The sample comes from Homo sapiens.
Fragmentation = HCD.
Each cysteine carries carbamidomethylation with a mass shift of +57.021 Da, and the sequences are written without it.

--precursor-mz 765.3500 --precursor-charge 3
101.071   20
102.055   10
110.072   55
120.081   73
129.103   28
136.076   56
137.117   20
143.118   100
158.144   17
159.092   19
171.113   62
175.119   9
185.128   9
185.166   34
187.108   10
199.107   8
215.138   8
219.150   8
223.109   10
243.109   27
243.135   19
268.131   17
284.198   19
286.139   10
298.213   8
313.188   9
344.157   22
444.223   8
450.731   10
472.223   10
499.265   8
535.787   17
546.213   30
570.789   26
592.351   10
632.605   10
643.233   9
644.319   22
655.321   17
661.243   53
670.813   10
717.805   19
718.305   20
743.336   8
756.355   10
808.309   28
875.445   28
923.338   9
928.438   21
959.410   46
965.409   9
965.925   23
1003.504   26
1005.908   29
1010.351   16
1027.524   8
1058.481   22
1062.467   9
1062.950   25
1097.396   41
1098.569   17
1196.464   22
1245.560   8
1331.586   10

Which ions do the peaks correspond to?
mz,ion
243.109,y(2)
344.157,y(3)
546.213,y(5)
661.243,y(6)
808.309,y(7)
923.338,y(8)
1010.351,y(9)
1097.396,y(10)
1196.464,y(11)
1005.908,y(18)(2+)
1062.467,y(19)(2+)
171.113,b(2)
284.198,b(3)
1098.569,b(10)
643.233,y(6)-18
143.118,a(2)
187.108,internal VS
101.071,imm Q
102.055,imm E
110.072,imm H
120.081,imm F
136.076,imm Y

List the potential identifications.
1. GILGYTEHQVVSSDFN(deam)SDTHS, 99%